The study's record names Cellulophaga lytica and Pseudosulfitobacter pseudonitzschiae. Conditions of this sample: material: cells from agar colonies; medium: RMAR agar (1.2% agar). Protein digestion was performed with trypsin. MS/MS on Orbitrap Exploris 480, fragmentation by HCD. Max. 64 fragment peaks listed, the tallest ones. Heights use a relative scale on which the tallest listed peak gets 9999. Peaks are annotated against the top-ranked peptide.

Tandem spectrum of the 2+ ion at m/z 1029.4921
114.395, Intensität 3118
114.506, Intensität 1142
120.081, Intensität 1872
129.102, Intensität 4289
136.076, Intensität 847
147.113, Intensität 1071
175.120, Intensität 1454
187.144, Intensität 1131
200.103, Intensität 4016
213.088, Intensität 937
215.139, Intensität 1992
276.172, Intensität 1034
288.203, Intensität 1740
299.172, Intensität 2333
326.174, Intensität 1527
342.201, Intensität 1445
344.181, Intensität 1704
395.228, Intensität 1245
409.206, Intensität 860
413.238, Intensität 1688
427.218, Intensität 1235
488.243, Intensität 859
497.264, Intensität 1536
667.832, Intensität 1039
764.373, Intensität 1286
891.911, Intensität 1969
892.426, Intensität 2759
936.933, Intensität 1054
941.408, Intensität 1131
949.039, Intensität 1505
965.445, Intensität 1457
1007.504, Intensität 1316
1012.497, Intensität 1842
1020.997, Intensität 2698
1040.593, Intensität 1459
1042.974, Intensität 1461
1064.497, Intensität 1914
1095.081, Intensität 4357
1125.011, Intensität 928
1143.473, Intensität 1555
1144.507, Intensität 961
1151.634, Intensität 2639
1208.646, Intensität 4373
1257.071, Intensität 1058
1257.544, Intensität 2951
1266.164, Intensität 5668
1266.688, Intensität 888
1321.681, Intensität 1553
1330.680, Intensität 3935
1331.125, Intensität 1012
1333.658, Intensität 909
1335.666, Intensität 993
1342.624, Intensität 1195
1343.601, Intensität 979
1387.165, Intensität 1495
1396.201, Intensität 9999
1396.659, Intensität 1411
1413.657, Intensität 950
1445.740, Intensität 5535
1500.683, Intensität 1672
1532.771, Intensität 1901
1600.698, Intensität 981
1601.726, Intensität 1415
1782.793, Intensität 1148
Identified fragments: 147.113: y1, 395.228: y3, 941.408: y8, 1143.473: y10, 1257.544: y11, 1782.793: y16, 891.911: y16++, 965.445: y17++, 276.172: b2, 488.243: b4, 129.102: y1-H2O, 1342.624: b12-H2O, 120.081: immonium F
Best candidate: KFPDLTVNAMNEMGDTFK [90%]
Modifications: none
Molecular formula: C90H140N22O29S2
Mass error: +4.8 ppm
Share of listed intensity explained: 18%
Bonds covered: 8 of 17
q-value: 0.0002
Protein's organism: Cellulophaga lytica
Precursor neutral mass: 2056.970 Da
Order taken from the database: P3-D4, L5-V7, A9-M10, N11-D15, T16-F17